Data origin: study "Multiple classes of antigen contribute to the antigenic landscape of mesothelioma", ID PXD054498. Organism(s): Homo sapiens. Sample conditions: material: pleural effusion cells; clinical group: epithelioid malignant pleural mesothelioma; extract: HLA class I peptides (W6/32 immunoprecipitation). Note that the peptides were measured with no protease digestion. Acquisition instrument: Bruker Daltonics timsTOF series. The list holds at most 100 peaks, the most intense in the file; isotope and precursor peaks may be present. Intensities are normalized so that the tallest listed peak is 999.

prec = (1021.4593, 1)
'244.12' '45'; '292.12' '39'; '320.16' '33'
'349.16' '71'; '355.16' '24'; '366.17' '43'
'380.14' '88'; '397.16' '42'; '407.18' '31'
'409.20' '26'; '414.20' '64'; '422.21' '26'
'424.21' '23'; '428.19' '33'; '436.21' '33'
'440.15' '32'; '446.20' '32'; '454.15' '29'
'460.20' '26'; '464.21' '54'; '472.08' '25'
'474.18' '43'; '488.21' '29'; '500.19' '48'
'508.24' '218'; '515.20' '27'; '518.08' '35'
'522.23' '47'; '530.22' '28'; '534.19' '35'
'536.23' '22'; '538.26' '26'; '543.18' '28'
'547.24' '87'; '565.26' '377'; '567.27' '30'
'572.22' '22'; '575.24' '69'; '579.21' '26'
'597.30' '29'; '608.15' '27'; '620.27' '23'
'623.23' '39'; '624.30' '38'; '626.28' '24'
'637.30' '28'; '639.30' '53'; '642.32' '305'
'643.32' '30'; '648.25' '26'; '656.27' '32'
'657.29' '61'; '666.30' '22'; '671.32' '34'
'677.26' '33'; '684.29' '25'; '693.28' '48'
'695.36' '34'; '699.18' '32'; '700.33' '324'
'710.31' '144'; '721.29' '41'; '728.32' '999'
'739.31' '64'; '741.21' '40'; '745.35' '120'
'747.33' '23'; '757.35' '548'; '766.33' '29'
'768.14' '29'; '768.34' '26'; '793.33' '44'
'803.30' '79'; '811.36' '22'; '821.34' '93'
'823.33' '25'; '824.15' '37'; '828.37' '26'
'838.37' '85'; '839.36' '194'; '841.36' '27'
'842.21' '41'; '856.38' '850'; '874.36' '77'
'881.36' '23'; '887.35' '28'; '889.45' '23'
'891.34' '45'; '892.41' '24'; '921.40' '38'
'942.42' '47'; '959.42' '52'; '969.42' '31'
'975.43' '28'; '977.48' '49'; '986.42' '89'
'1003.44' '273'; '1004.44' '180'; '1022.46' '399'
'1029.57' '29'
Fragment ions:
642.32 → y5
757.35 → y6
380.14 → b3
508.24 → b4
565.26 → b5
728.32 → b6
856.38 → b7
547.24 → b5-H2O
710.31 → b6-H2O
838.37 → b7-H2O
700.33 → a6
828.37 → a7
1003.44 → parent-H2O
244.12 → internal DK
407.18 → internal YDK
464.21 → internal YDKG
643.32 → y5 M+1
1004.44 → parent-H2O M+1
Interpretation: TYDKGYQF
Conf.: 0.99
PTMs: none
Calculated mass: 1020.4553 Da
Precursor error: -3.2 ppm
Intensity explained: 56%
Bonds covered: 6 of 7
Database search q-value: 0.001
Organism: Homo sapiens
Measured neutral mass: 1020.452 Da
Residues whose order the peaks leave open: T1-Y2